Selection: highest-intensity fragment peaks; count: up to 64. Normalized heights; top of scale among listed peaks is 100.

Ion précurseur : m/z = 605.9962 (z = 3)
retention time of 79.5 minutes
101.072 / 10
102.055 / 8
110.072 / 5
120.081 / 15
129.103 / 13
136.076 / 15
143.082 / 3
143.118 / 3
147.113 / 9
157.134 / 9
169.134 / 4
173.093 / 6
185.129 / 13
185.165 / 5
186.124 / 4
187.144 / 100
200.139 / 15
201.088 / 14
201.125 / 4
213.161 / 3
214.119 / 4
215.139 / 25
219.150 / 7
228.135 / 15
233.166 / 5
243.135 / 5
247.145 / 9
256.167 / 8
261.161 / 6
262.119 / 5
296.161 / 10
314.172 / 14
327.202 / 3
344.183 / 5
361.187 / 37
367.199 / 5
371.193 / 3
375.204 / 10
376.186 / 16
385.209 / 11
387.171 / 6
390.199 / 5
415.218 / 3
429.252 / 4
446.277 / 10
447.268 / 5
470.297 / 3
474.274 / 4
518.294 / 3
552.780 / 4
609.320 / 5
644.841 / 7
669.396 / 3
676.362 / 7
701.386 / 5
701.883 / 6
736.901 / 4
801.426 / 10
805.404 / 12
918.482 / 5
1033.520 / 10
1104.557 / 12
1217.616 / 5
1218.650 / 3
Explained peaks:
  102.06 Imm-E
  129.10 y1-H2O
  147.11 y1
  187.14 a2
  215.14 b2
  256.17 internal-ALA
  296.16 internal-IEA-H2O
  314.17 internal-IEA
  344.18 b3
  371.19 internal-ALAD
  385.21 internal-EALA
  390.20 y3
  415.22 b4
  518.29 y4
  552.78 y10++
  609.32 y11++
  644.84 y12++
  676.36 y6
  701.39 y13++
  701.88 y13++ 13C
  736.90 y14++
  801.43 y15++
  805.40 y7
  918.48 y8
  1033.52 y9
  1104.56 y10
Best candidate: TIEALALADIEASKNEK [99%]
Modifications: none | Monoisotopic mass: 1814.9626 Da | Mass error: +2.3 ppm | Stretches of unproven order: T1-I2, A12-S13, N15-E16

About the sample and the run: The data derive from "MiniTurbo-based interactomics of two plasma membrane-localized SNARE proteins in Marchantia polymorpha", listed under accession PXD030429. The analysed material came from Marchantia polymorpha. Proteins were proteolysed with trypsin. Acquisition: HCD on Q Exactive.